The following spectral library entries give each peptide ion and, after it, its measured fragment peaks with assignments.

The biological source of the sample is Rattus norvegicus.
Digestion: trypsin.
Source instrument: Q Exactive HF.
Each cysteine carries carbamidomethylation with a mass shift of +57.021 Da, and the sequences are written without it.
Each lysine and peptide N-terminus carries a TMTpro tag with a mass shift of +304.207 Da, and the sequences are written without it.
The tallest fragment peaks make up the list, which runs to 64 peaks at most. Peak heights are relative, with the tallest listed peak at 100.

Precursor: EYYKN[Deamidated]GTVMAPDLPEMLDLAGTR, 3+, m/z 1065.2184
175.12 7 y1
213.09 8 PD internal
230.17 11
233.18 4
305.21 5 whole tag
333.19 4 y3
404.22 6 y4
434.26 14 b1
517.31 48 y5
586.25 5 PEMLD internal
597.32 8 b2
632.34 8 y6
745.42 7 y7
760.38 7 b3
876.46 17 y8
918.47 8
1005.50 7 y9
1032.55 6
1037.56 5
1102.56 67 y10
1147.58 9
1151.59 19
1191.68 4
1215.64 70 y11
1307.71 48 b5
1309.66 5
1330.67 9 y12
1332.67 4
1364.73 9 b6
1409.72 9
1421.76 6
1427.72 90 y13
1437.79 11 a7
1447.77 8 b7-H2O
1465.78 49 b7
1498.76 30 y14
1520.83 4
1534.75 6
1536.86 16 a8
1539.77 8
1546.84 11 b8-H2O
1564.85 66 b8
1605.79 5
1610.80 13
1629.80 25 y15
1667.89 9 a9
1695.89 79 b9
1728.87 7 y16
1738.93 7 a10
1747.91 5
1766.93 78 b10
1822.89 6
1886.93 17 y18
1979.01 36 b12
2092.09 13 b13
2597.33 5 y21
2760.40 8 y22
2963.47 6
3015.49 6
3019.50 14 b22
3032.50 27
3037.52 76
3175.63 10
3193.64 100 precursor
Confidence in the match: near certain